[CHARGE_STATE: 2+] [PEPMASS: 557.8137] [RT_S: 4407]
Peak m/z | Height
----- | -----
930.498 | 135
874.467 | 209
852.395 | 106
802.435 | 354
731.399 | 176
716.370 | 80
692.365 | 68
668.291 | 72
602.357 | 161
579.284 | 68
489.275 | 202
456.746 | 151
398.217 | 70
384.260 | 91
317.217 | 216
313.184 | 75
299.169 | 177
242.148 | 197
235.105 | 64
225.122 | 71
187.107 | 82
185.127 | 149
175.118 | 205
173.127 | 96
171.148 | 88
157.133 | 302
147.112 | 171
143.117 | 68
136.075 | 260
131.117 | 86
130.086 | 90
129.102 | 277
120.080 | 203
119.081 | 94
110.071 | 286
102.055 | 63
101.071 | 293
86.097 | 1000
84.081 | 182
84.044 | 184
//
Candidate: ALQAELSQVR (firm)
PTMs: none | Molecular formula: C47H83N15O16 | Theoretical neutral mass: 1113.6142 Da | Precursor mass error: -1.2 ppm | Intensity explained: 53% | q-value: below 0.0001 | From protein: FYVE and coiled-coil domain-containing protein 1 (Fyco1, Q8VDC1) | Protein's organism: Mus musculus | Measured neutral mass: 1113.613 Da | Residues the ladder does not order: A1-L2, S7-V9
Marked peaks: 86.097 = imm. L/I, 802.435 = y7, 157.133 = a2, 101.071 = imm. Q, 175.118 = y1, 489.275 = y4, 242.148 = internal LQ, 84.044 = imm. E-H2O, 731.399 = y6, 602.357 = y5, 456.746 = y8-H2O^2, 185.127 = b2, 930.498 = y8, 313.184 = b3, 102.055 = imm. E

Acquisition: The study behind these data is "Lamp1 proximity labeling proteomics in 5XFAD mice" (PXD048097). Organism(s): Mus musculus. Conditions of this sample: treatment: proximity labeling with Lamp1 bait. Peptides were produced with trypsin as the protease. MS/MS on Q Exactive, fragmentation by HCD.